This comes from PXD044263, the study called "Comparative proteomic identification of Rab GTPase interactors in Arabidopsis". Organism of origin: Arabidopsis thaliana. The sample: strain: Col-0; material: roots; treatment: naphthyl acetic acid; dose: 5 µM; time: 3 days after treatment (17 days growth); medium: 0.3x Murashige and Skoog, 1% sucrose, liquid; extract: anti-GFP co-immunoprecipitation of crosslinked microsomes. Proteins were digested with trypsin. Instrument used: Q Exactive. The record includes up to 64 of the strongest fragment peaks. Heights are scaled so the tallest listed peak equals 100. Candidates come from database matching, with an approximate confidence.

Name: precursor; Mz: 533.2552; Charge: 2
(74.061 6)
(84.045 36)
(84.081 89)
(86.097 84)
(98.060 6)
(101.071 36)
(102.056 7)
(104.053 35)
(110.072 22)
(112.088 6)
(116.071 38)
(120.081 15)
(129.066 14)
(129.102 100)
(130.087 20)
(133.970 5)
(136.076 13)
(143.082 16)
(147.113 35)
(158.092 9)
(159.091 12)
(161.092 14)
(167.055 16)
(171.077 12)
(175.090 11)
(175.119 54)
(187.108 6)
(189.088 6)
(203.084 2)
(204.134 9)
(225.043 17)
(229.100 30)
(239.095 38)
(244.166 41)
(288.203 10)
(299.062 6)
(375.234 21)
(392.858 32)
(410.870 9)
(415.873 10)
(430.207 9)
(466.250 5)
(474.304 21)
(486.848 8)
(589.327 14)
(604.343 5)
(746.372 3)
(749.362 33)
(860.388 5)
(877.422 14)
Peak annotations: 175.119 -> y(1)+, 288.203 -> y(2)+, 375.234 -> y(3)+, 474.304 -> y(4)+, 589.327 -> y(5)+, 749.362 -> y(6)+, 877.422 -> y(7)+, 189.088 -> b(2)+, 158.092 -> y(1)-NH3+, 860.388 -> y(7)-NH3+, 430.207 -> y(7)-H2O++, 171.077 -> b(2)-H2O+, 161.092 -> a(2)+, 74.061 -> T immonium, 84.045 -> Q-NH3 immonium, 86.097 -> L/I immonium, 101.071 -> Q immonium, 112.088 -> R-NH3 immonium
Call: STQC[Carbamidomethyl]DVSLR (99%)
Modifications: carbamidomethylation on C4 | Molecular formula: C41H72N14O17S | Neutral mass: 1064.496 Da